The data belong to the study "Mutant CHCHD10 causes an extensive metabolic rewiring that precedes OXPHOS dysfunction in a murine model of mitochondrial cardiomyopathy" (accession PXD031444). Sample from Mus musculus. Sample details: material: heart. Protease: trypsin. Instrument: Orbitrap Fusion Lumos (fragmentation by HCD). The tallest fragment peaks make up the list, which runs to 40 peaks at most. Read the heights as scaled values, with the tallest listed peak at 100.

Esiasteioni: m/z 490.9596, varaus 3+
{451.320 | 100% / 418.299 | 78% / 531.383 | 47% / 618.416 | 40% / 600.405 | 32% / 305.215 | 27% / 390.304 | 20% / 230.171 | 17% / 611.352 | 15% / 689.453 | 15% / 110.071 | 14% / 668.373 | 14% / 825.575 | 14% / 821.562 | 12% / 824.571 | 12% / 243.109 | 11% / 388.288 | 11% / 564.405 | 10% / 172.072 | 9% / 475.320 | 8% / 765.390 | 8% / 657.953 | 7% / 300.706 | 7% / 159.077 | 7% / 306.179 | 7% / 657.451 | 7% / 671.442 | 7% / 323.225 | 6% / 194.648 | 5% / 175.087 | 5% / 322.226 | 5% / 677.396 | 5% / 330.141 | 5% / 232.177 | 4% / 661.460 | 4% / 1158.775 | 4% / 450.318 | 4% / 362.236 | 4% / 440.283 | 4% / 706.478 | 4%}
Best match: (tmtpro)-IISANGC(cam)K(tmtpro)
Match confidence: confident
Mods: a TMTpro tag on the N-terminus, carbamidomethylation on C7 and a TMTpro tag on K8 | Monoisotopic mass: 1469.8521 Da | Error: +3.3 ppm | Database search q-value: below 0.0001 | Taxon: Mus musculus | Order taken from the database: none
Marked peaks: {"internal SA": 159.077, "internal NG": 172.072, "internal ANG": 243.109, "cleaved tag": 305.215, "y2^2": 306.179, "internal SANG": 330.141, "a1": 390.304, "b1": 418.299, "y1": 451.320, "b2": 531.383, "b3-18": 600.405, "y2": 611.352, "b3": 618.416, "a4": 661.460, "y3": 668.373, "b4-18": 671.442, "b4": 689.453, "y4-17": 765.390}